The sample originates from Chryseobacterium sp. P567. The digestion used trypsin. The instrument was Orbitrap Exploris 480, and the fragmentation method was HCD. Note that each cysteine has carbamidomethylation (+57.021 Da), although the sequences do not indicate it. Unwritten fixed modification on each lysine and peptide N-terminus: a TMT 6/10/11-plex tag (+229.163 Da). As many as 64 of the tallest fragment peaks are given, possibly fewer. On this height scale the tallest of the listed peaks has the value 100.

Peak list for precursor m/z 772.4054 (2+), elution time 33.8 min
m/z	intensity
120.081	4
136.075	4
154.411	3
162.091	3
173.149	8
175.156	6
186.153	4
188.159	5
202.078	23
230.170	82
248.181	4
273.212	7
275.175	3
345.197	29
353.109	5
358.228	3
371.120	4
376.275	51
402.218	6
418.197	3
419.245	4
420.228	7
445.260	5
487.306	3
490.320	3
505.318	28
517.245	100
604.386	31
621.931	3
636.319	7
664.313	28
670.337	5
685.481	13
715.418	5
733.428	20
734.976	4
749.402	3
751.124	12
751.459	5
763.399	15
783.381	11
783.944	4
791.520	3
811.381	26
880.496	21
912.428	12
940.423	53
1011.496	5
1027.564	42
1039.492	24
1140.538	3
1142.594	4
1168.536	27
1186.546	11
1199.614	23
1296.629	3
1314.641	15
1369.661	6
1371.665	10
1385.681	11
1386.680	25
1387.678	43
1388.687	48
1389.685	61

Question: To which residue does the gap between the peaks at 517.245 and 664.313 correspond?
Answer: The residue mass of phenylalanine (F) is 147.068, which matches the gap of 147.068.

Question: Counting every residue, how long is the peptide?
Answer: It contains 9 residues.

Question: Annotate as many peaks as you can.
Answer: b3 (517.245); intact tag (230.170); b6 (940.423); y1 (376.275); y6 (1027.564); y3 (604.386); b1 (345.197); b4 (664.313); y2 (505.318); b8 (1168.536); b5 (811.381); b7 (1039.492); y8 (1199.614); y5 (880.496); y4 (733.428); parent-H2O++ (763.399); a6 (912.428); a5 (783.381); a4 (636.319); b2 (402.218); a7 (1011.496); y4-H2O (715.418); imm. F (120.081); y7 (1142.594); y2-H2O (487.306); a8 (1140.538)

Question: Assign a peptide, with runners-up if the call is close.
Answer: N[Deamidated]GDFFEVEK, 0.99

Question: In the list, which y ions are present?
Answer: y1, y2, y3, y4, y5, y6, y7 and y8.

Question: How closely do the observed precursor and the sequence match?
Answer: With a calculated m/z of 772.4059, the error comes to -0.6 ppm.

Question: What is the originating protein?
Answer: YceI family protein (EG352_21565, A0AAD0Z3Z6, Chryseobacterium indologenes), residues 91 to 99 (shared; other genes: 4).